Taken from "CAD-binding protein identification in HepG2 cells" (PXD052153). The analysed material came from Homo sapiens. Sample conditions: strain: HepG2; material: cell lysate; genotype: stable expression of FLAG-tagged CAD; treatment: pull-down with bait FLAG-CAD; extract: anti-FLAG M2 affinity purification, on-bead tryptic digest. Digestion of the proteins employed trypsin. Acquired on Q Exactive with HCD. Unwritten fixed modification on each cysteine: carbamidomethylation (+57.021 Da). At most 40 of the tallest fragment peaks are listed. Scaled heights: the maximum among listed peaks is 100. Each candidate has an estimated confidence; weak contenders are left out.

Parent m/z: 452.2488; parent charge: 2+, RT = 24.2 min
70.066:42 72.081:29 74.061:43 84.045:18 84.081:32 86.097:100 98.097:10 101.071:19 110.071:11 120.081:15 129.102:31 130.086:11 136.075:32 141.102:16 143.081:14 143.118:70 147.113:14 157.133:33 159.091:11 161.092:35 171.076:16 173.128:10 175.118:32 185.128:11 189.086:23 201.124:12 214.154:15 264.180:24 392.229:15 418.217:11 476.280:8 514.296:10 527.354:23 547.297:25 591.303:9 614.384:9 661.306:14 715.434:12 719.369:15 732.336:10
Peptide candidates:
#1 ALENSNKK	50%
#2 AIQDSLTR	10%
#3 anything else	40%
Observed mass: 902.483 Da
Labelled peaks for the leading candidate: 84.045 imm(E-H2O) | 84.081 imm(K-NH3) | 86.097 imm(L/I) | 129.102 y1-H2O | 130.086 y1-NH3 | 147.113 y1 | 157.133 a2 | 185.128 b2 | 476.280 y4 | 719.369 y6